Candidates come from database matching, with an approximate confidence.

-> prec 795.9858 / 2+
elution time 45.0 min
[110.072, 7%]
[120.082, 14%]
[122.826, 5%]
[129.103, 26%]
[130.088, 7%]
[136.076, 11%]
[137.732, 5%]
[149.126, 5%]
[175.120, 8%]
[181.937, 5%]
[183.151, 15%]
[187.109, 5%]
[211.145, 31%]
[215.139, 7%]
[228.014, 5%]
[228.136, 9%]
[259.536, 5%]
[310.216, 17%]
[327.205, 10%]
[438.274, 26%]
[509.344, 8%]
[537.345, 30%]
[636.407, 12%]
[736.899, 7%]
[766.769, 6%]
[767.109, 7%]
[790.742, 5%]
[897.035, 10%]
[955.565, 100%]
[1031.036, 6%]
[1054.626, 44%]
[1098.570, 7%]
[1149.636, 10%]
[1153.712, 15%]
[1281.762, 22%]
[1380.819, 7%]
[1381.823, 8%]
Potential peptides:
* PLVQVVPAGITEIVR (fairly high)
Modifications: none; Molecular formula: C73H127N19O20; Calculated monoisotopic mass: 1589.9505 Da; Intensity explained: 68%; Cleavages seen: 6 of 14; Protein: DsrE/DsrF-like family (DEACI_1552, A0A8S0W884)
Explained peaks:
* 175.120 = y1
* 183.151 = a2
* 211.145 = b2
* 215.139 = internal IT
* 228.136 = internal VQ
* 310.216 = b3
* 327.205 = internal VQV
* 438.274 = b4
* 537.345 = b5
* 636.407 = b6
* 955.565 = y9
* 1054.626 = y10
* 1153.712 = y11
* 1281.762 = y12
* 1380.819 = y13
* 1381.823 = y13 iso1

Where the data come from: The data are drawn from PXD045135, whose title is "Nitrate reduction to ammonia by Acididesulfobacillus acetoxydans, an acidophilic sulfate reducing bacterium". This sample is of Acididesulfobacillus acetoxydans origin. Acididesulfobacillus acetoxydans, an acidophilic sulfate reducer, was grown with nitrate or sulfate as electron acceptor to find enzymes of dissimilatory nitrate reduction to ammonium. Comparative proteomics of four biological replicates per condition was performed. Sample conditions: strain: DSM 29876; material: cells; medium: anoxic basal medium with glycerol and yeast extract; time: mid-exponential phase; treatment: nitrate as electron acceptor (20 mM nitrate). Proteins were cut into peptides with trypsin. Spectra were recorded on Orbitrap Exploris 480 using HCD fragmentation.